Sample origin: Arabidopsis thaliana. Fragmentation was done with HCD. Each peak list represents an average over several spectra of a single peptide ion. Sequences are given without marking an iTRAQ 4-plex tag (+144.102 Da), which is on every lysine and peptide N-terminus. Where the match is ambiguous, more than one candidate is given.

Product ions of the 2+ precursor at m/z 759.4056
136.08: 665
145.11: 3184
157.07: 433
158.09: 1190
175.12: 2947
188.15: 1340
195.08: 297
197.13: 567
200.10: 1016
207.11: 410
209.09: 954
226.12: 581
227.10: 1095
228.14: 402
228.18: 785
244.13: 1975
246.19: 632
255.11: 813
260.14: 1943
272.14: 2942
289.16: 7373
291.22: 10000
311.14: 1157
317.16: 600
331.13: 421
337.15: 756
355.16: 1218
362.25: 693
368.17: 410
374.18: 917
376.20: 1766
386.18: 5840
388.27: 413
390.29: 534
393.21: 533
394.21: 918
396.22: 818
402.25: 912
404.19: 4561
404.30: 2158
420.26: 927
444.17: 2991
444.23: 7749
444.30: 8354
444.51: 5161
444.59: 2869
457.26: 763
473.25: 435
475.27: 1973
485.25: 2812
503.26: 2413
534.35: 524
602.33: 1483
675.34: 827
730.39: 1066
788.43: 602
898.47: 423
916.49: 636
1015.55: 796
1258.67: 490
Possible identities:
#1 DGSVVQLTAVDNR (0.99)
Source protein: ATP-dependent zinc metalloprotease FTSH 1, chloroplastic (FTSH1, Q39102); Position in protein: 156-168; Organism: Arabidopsis thaliana
Marked peaks:
whole tag	145.11
y(1)-NH3	158.09
y(1)	175.12
internal GSV-H2O	226.12
internal GSV	244.13
b(1)	260.14
y(2)-NH3	272.14
y(2)	289.16
b(2)	317.16
a(3)	376.20
b(3)-H2O	386.18
b(3)	404.19
a(4)	475.27
b(4)-H2O	485.25
b(4)	503.26
b(5)	602.33
y(6)	675.34
b(6)	730.39
y(7)	788.43
y(8)-H2O	898.47
y(8)	916.49
b(9)	1015.55